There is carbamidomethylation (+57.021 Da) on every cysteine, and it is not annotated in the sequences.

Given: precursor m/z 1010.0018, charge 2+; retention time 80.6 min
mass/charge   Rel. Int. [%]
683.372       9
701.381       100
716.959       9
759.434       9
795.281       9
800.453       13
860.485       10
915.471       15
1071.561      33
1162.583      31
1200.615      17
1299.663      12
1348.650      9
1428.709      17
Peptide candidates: {"MSTTGIEVEGVDVPAEGLSK": "90%"}
Modifications: none
Molecular formula: C85H143N21O33S
Error: +0.6 ppm
Cleavages seen: 7 of 19
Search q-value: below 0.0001
Source protein: Phenylalanine--tRNA ligase beta subunit (pheT, Q8CWX2)
Protein's organism: Streptococcus mutans
Ions assigned: y_7 = 701.381, y_8 +V = 800.453, y_9 +D = 915.471, y_11 +GV = 1071.561, y_12 +E = 1200.615, y_13 +V = 1299.663, y_14 +E = 1428.709, y_7-18 = 683.372

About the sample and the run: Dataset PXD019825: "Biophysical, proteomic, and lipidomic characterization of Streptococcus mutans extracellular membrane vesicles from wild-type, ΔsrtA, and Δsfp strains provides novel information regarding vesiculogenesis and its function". This one is from Streptococcus mutans serotype C. Sample details: material: cytoplasmic membrane; medium: Terleckyj defined medium; genotype: sfp deletion. Protein cleavage by trypsin. The measurements were made on Q Exactive HF.